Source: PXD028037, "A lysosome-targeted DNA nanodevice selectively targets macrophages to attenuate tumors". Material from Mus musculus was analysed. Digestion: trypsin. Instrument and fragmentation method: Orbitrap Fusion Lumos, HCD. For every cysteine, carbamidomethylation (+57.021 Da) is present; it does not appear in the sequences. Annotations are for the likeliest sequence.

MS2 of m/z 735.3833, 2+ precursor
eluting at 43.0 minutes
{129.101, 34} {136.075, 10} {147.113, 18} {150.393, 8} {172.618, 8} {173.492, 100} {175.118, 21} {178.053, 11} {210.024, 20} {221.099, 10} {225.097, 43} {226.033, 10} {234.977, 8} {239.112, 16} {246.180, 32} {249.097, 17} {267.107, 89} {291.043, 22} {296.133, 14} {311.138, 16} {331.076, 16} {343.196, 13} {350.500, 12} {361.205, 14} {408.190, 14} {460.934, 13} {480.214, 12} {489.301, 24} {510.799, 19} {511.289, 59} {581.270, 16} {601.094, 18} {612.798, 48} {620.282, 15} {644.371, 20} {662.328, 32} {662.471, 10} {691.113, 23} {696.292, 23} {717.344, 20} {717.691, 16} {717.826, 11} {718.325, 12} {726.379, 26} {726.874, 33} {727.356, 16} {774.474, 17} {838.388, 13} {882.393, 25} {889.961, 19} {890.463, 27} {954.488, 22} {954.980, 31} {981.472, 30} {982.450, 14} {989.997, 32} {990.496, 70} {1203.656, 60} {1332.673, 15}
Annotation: 147.113 = y_1, 246.180 = y_2, 361.205 = y_3, 489.301 = y_4, 774.474 = y_7, 1203.656 = y_11, 267.107 = b_2, 581.270 = b_5, 696.292 = b_6, 882.393 = b_8, 981.472 = b_9, 612.798 = b_11^2, 662.328 = b_12^2, 129.101 = y_1-H2O, 343.196 = y_3-H2O, 249.097 = b_2-H2O, 239.112 = a_2, 726.379 = prec-H2O^2, 726.874 = prec-NH3^2
Leading candidate: HESQVDSVVKDVK 99%
Formula: C62H104N18O23
Bond coverage: 8 of 12
Measured neutral mass: 1468.752 Da
Residues whose order the peaks leave open: H1-E2, S3-V5, S7-V8